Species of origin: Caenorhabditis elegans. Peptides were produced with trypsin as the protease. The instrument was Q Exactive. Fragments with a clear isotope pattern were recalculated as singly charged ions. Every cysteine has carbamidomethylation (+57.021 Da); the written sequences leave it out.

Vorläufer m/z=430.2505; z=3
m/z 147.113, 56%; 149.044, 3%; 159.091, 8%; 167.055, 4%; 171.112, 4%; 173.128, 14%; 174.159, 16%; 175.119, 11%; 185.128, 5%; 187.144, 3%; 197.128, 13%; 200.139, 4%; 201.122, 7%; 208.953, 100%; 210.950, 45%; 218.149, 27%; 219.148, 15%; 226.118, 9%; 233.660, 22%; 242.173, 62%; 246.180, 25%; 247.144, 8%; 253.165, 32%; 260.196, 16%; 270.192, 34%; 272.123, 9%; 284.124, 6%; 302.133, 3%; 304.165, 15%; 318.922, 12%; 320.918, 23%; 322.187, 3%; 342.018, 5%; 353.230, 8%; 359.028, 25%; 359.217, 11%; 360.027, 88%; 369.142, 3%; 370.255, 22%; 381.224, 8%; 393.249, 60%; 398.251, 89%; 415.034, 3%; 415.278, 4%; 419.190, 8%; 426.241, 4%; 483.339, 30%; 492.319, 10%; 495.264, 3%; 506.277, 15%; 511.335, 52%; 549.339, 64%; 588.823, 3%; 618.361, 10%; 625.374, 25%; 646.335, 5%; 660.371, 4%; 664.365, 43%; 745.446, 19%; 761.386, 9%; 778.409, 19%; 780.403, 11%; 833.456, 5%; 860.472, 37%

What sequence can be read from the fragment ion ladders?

A precursor at m/z 430.2505 with charge 3+ means a neutral mass of 1287.730 Da.

The y series is read from the C-terminus and starts from water plus a proton (19.018):
y1 147.113: +128.095 = K
y2 246.180: +99.067 = V
y3 393.249: +147.069 = F
y4 492.319: +99.070 = V
y5 549.339: +57.020 = G
y6 664.365: +115.026 = a gap consistent with D
y7 778.409: +114.044 = N
Gap between the last y ion and the whole peptide (MH+): 510.33 = an unresolved gap

b ions read from the N-terminal end; the starting point is a proton (1.007):
b2 270.192: +269.185 = a gap, perhaps L/I + R
b3 398.251: +128.059 = Q
b4 511.335: +113.084 = L/I
b5 625.374: +114.039 = N

The steps fix (269.185 Da)QLN(115.026 Da)GVFVK, where a mass stands for residues that they leave open. L is written for L/I.

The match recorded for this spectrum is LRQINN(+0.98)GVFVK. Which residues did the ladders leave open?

269.185 Da is LR, whose residues add up to 269.185.
115.026 Da is N(+0.98), whose residues add up to 115.027.
Calculated mass 1287.730 Da; observed 1287.730 Da.

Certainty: near certain
Interpreted peaks: [(147.113, "y1+"), (246.180, "y2+"), (393.249, "y3+"), (197.128, "y3++"), (492.319, "y4+"), (549.339, "y5+"), (664.365, "y6+"), (778.409, "y7+"), (270.192, "b2+"), (398.251, "b3+"), (511.335, "b4+"), (625.374, "b5+"), (761.386, "y7-NH3+"), (253.165, "b2-NH3+"), (381.224, "b3-NH3+"), (780.403, "b7-NH3+"), (370.255, "a3+"), (483.339, "a4+"), (219.148, "internal VF-CO"), (247.144, "internal VF"), (272.123, "internal N(+0.98)GV"), (304.165, "internal GVF"), (419.190, "internal N(+0.98)GVF")]